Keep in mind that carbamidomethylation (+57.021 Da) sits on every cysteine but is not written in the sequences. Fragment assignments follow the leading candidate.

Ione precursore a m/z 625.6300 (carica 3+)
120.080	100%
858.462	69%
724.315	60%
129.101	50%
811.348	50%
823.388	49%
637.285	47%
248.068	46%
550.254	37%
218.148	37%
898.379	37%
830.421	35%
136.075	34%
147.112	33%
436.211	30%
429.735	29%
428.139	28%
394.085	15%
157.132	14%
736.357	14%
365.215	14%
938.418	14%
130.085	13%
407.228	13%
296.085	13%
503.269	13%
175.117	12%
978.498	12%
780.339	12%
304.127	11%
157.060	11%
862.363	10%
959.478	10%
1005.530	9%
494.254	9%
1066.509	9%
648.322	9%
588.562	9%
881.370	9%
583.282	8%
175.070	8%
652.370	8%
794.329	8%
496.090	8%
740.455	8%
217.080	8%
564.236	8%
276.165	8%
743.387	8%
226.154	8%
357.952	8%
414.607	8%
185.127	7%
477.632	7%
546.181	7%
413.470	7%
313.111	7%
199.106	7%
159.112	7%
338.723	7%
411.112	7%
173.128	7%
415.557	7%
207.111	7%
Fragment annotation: {"F immonium": 120.080, "y1": 175.117, "b2": 226.154, "y4": 436.211, "y5": 550.254, "y6": 637.285, "y7": 724.315, "b7": 743.387, "y8": 811.348, "b8": 830.421, "y9": 898.379, "b9-18": 959.478}
Interpretation: KPTLSTDSFSSSSNSSSR (very high, 99%)
Mods: none
Calculated mass: 1873.8654 Da
Precursor mass error: +1.5 ppm
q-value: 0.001
Taxon: Saccharomyces cerevisiae
Measured neutral mass: 1873.868 Da

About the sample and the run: Sample species: Saccharomyces cerevisiae. Sample conditions: strain: BY4742 derivative; material: purified oligosaccharyltransferase complex; genotype: OST3 complex only (ost6 deletion, OST3 overexpression, OST4-1D4 tag); extract: tryptic peptides, EndoH deglycosylated. Cleaved with trypsin. Fragmentation: HCD; instrument: Q Exactive.